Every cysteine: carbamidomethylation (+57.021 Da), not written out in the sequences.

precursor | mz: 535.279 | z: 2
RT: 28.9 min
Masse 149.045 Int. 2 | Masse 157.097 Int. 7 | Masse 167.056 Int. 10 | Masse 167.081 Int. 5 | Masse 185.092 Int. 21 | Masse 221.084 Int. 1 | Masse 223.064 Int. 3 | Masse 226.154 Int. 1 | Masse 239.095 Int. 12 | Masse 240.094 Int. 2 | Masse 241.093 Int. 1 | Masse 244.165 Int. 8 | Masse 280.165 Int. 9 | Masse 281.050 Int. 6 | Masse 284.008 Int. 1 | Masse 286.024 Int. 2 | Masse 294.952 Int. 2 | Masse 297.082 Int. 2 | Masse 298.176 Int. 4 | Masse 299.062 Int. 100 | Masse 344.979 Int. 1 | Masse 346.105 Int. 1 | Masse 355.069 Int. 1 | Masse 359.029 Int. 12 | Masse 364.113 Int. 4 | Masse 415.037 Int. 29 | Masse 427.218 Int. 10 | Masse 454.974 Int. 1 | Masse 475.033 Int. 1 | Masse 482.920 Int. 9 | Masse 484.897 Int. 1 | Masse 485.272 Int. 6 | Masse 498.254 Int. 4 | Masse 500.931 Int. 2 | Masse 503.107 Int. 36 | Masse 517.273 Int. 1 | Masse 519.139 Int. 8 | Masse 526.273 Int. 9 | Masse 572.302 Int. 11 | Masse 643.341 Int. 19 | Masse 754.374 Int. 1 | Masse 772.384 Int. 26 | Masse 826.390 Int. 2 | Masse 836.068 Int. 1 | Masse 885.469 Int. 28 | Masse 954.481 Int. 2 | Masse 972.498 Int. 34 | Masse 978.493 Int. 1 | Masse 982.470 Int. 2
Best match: PSLEASGPSPK
Match confidence: high
Elemental formula: C46H76N12O17 | Intensity explained: 45% | Bond coverage: 7 of 10 | Species: Homo sapiens | Neutral mass: 1068.543 Da
Peak annotations: {"a2": 157.10, "b2-H2O": 167.08, "b2": 185.09, "y2-H2O": 226.15, "y2": 244.17, "b3-H2O": 280.17, "b3": 298.18, "b4": 427.22, "y5": 485.27, "b5": 498.25, "prec-H2O^2": 526.27, "y6": 572.30, "y7": 643.34, "y8-H2O": 754.37, "y8": 772.38, "b9": 826.39, "y9": 885.47, "y10-H2O": 954.48, "y10": 972.50}

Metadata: The sample originates from Homo sapiens. The experiment used HCD for fragmentation.